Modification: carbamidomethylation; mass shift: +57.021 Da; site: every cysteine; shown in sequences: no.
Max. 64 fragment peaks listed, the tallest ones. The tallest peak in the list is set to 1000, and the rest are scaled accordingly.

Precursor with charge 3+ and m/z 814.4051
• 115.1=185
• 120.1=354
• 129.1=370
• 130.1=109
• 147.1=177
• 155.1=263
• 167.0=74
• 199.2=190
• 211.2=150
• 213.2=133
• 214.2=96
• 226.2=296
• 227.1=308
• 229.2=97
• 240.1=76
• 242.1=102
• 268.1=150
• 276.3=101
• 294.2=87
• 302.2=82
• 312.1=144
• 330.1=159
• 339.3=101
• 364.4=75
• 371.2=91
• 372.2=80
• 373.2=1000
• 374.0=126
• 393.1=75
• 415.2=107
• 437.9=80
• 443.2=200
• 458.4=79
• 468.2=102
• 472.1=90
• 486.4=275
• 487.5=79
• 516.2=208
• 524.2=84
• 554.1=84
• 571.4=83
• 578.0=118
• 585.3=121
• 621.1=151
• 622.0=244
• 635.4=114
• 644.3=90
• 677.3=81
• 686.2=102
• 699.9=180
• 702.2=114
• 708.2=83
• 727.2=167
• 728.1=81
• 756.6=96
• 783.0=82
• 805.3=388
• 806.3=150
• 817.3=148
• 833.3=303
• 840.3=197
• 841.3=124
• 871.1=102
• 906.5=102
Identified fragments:
y7: 805.3
y1-H2O: 129.1
imm F: 120.1
b4: 516.2
b8: 840.3
y1: 147.1
b7: 727.2
y7 13C: 806.3
b8 13C: 841.3
a5: 585.3
b3: 415.2
y4: 524.2
y6: 708.2
b7 13C: 728.1
b7++: 364.4
y3: 393.1
First choice: NHYTPGGIFAPGLPLTPSPMMDK, 0.99
Modified residues: none | Monoisotopic mass: 2440.1919 Da | Share of listed intensity explained: 27% | Cleavages seen: 9 of 22 | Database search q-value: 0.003 | Observed mass: 2440.193 Da | Order not shown by the fragments: N1-Y3, P5-G7, F9-T16, S18-P19, M21-D22

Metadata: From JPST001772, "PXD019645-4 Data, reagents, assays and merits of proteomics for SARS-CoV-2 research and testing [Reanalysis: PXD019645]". Spectral libraries for DIA and PRM assays of viral proteins were also generated. enzyme=trypsin. The measurements were made on Orbitrap Fusion Lumos. The fragment scans are low resolution (about ±0.5 m/z).